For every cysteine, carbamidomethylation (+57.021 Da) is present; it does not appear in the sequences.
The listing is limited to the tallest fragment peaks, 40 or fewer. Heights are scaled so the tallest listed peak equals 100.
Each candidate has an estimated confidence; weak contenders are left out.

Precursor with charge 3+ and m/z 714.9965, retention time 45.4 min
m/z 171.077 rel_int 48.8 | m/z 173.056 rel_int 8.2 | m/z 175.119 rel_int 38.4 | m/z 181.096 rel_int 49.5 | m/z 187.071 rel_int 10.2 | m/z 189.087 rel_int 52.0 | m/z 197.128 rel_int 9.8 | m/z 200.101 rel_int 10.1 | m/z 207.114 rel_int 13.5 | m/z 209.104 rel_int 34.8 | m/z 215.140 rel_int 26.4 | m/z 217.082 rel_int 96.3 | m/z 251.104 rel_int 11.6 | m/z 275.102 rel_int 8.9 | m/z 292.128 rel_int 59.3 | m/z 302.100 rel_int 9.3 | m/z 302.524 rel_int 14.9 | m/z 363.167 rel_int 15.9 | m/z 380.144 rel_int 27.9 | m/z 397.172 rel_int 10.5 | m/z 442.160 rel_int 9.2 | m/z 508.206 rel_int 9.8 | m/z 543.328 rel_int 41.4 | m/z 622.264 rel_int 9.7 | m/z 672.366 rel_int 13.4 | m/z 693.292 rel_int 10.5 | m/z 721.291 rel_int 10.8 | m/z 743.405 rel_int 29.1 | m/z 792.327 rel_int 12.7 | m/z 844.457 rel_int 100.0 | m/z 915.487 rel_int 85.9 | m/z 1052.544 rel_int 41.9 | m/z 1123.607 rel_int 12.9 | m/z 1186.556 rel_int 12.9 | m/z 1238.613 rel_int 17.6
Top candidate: TDYQAYYDAHATAESPAIR [99%]
Chemical formula: C94H135N25O33
Share of listed intensity explained: 74%
Bond coverage: 12 of 18
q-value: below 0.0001
Precursor neutral mass: 2141.968 Da
Order taken from the database: T1-D2, A5-Y7, S15-I18
Interpreted peaks: y1 at 175.119, internal DA at 187.071, a2 at 189.087, internal QA at 200.101, internal AH at 209.104, b2 at 217.082, internal YQ at 292.128, internal YQA at 363.167, b3 at 380.144, internal YYD at 442.160, b4 at 508.206, y5 at 543.328, y6 at 672.366, y7 at 743.405, b14-NH3^2 at 792.327, y8 at 844.457, y9 at 915.487, y10 at 1052.544, y11 at 1123.607, y12 at 1238.613

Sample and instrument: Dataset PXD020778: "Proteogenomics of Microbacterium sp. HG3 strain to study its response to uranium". The specimen is from Microbacterium sp. The digest was prepared with trypsin. These spectra were measured on Q Exactive HF.